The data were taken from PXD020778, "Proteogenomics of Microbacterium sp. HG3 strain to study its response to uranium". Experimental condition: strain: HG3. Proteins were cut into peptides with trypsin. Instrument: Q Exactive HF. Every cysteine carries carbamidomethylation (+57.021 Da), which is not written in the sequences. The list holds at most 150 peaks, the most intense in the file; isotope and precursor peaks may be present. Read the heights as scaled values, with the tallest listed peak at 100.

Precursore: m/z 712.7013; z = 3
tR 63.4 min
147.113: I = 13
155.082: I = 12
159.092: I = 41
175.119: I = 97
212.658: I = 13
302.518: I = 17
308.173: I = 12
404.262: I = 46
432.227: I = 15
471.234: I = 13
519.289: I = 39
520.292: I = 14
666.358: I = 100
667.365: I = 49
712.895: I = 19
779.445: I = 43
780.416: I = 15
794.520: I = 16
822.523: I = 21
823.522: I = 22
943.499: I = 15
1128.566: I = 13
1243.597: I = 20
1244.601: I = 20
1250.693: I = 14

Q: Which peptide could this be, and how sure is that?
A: KSLWQHLDADYIFDKTR (almost certain)

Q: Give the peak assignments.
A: 175.119 y1; 404.262 y3; 519.289 y4; 666.358 y5; 779.445 y6; 1128.566 y9; 1243.597 y10; 780.416 b6; 159.092 imm W; 520.292 y4 13C; 667.365 y5 13C; 1244.601 y10 13C

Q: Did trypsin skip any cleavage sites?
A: missed=2; after K1 and K15.

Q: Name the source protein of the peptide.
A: Aminopeptidase N (pepN, A0AAJ6ARN3, Microbacterium maritypicum), residues 221 to 237 (not unique: other genes encoding it, 1).

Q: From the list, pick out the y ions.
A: y1, y3, y4, y5, y6, y9 and y10.

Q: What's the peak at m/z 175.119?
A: The peak at m/z 175.119 comes from y1, that is, the last residue (R), charge 1+.